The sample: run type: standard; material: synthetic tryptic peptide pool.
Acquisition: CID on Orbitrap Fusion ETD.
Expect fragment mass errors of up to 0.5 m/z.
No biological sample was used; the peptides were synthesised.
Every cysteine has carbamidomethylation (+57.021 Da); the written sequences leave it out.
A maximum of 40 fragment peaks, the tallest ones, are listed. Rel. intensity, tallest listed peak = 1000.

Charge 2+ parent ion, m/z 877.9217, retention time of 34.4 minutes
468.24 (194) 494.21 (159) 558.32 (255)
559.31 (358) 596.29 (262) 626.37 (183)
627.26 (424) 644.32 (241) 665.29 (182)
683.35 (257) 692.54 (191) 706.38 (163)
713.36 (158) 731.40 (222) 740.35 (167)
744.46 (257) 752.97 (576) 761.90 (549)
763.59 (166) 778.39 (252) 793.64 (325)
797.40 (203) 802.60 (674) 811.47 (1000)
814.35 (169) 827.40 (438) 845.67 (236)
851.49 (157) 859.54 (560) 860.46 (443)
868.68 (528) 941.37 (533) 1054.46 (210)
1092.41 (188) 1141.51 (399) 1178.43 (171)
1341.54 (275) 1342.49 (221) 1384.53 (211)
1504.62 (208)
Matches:
1. EQLDQSLNSLHQEVD: good
Chemical formula: C72H115N21O30; Monoisotopic mass: 1753.8119 Da; Precursor error: +9.7 ppm; Intensity explained: 48%; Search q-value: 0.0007; Neutral mass: 1753.829 Da; Specificity: one end was not made by the enzyme; Order not shown by the fragments: E1-L3, D4-Q5, H11-E13
Fragment annotation:
627.26,y5
740.35,y6
827.40,y7
941.37,y8
1054.46,y9
1141.51,y10
1384.53,y12
814.35,b7
761.90,b13²⁺
811.47,b14²⁺
626.37,y11-H2O²⁺
468.24,b4-H2O
596.29,b5-H2O
683.35,b6-H2O
797.40,b7-NH3
1504.62,b13-H2O
868.68,p-H2O²⁺